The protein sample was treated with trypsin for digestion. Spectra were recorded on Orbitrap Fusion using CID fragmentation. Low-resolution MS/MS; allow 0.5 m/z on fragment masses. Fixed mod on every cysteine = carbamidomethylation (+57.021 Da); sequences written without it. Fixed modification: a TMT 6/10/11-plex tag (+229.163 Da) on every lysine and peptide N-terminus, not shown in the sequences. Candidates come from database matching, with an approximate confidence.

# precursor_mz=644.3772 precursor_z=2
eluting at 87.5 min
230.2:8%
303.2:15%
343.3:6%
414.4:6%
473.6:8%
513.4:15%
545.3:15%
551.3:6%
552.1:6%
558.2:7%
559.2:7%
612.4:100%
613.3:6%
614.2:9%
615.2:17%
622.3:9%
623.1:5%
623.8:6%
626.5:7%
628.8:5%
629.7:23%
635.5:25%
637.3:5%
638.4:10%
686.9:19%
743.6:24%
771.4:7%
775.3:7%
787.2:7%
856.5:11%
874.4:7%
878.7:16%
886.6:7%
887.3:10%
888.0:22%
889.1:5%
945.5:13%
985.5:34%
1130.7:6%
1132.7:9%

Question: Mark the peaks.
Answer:
303.2 y2 +QR
545.3 y4 +LE
775.3 y6 +TE
874.4 y7 +V
945.5 y8 +A
343.3 b1 +L
513.4 b3 +AV
614.2 b4 +T
743.6 b5 +E
856.5 b6 +L
985.5 b7 +E
635.5 precursor-H2O++

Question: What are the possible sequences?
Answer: LAVTELEQR
Reliability: 0.99

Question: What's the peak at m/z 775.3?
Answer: mz=775.3; ion=y6; description=the last 6 residues (TELEQR), charge 1+

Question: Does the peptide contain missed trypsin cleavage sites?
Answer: Count: 0.

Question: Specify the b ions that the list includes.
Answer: b1, b3, b4, b5, b6 and b7.

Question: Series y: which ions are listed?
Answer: y2, y4, y6, y7 and y8.